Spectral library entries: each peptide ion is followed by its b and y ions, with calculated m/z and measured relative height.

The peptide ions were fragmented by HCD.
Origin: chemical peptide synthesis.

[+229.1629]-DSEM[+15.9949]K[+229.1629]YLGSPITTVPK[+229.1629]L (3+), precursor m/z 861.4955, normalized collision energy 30
345.197[15] b1, 489.360[2] y2, 533.286[6] b5++, 549.360[5] y8++,
561.272[5] b3, 586.413[100] y3, 614.818[10] b6++, 671.360[21] b7++,
685.481[10] y4, 699.871[11] b8++, 743.387[43] b9++, 786.529[13] y5,
791.913[5] b10++, 848.455[21] b11++, 887.576[20] y6, 898.979[11] b12++,
949.503[11] b13++, 999.037[14] b14++, 1000.660[4] y7, 1011.607[4] y14++,
1097.713[20] y8, 1119.645[3] y16++, 1184.745[3] y9, 1241.767[10] y10,
1354.851[2] y11

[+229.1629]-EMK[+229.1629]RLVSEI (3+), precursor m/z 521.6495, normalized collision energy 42
132.102[56] y1, 261.145[6] y2, 348.177[8] y3, 359.213[81] b1,
424.259[100] b3++, 490.253[17] b2, 502.310[14] b4++, 537.348[28] y7++,
558.852[11] b5++, 602.868[31] y8++, 608.386[8] b6++, 651.902[6] b7++,
716.430[14] y6

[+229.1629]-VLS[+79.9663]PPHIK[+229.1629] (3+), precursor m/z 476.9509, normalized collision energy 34
313.713[25] y3++, 329.239[12] b1, 362.239[23] y4++, 376.276[81] y1,
410.766[52] y5++, 442.323[7] b2, 470.746[4] b6++, 489.360[100] y2,
626.419[39] y3, 723.471[23] y4

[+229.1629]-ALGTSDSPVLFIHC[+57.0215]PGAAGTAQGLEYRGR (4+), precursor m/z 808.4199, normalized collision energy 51
175.119[10] y1, 232.140[11] y2, 276.156[1] y4++, 284.156[3] y7+++,
301.207[40] b1, 388.242[1] y3, 414.291[31] b2, 471.313[32] b3,
525.278[1] y9++, 551.305[6] y4, 572.361[33] b4, 604.313[1] y11++,
639.831[1] y12++, 659.393[18] b5, 675.350[1] y13++, 680.347[1] y5,
703.860[2] y14++, 752.387[4] y15++, 774.419[100] b6, 850.453[3] y7,
861.452[68] b7, 958.504[9] b8, 978.512[1] y8, 1049.549[2] y9,
1057.573[22] b9, 1170.657[5] b10, 1207.618[1] y11, 1219.620[1] b23++,
1503.766[1] y15

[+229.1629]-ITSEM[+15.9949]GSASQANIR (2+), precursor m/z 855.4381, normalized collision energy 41
175.119[100] y1, 288.203[18] y2, 343.254[96] b1, 402.246[10] y3,
444.302[46] b2, 473.283[15] y4, 531.334[34] b3, 601.342[20] y5,
660.377[45] b4, 688.374[11] y6, 759.411[24] y7, 807.412[4] b5,
864.433[2] b6, 903.464[35] y9, 951.465[4] b7, 1022.503[2] b8